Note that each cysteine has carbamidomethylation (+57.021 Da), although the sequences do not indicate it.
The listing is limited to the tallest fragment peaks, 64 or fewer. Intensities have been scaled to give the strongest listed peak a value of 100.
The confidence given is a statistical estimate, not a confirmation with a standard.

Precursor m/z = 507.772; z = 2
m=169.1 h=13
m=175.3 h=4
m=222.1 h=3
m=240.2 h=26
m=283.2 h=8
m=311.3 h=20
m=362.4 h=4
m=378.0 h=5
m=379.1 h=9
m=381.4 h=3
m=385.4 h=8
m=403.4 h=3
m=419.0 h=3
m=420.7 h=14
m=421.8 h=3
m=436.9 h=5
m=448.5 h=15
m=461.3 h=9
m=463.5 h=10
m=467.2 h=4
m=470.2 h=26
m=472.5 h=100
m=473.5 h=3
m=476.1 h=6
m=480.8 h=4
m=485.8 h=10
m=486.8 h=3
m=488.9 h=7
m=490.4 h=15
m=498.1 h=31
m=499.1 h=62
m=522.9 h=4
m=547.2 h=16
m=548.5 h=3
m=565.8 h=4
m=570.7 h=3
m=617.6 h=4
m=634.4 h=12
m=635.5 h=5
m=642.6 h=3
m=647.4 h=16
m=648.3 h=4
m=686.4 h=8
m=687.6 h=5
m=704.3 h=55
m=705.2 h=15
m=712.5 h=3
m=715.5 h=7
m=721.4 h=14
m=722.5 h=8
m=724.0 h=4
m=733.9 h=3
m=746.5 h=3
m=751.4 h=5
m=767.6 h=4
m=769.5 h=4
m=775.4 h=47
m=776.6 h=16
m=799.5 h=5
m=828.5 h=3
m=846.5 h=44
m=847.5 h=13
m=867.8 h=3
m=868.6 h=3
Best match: APAAGTNWVK [almost certain]
Modifications: none | Bonds covered: 6 of 9 | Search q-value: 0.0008 | From protein: WSC domain-containing protein (M408DRAFT_331974, A0A0C2WC71) | Location: 40-49
Peak assignments:
472.5: y9^2+
499.1: parent-H2O^2+
704.3: y6
775.4: y7
846.5: y8
240.2: b3
311.3: b4
647.4: y5
776.6: y7 iso1
705.2: y6 iso1
169.1: b2
847.5: y8 iso1
463.5: y9-H2O^2+
283.2: a4
686.4: y6-H2O
751.4: b8-H2O
769.5: b8
648.3: y5 iso1
828.5: y8-H2O
222.1: b3-H2O

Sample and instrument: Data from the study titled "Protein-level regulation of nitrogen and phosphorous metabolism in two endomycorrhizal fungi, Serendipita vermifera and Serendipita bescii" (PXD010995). Sample: Serendipita vermifera MAFF 305830. Conditions of this sample: method: 2D LC-MS/MS, LTQ Orbitrap. The protein sample was treated with trypsin for digestion. Fragment tolerance: 0.5 m/z.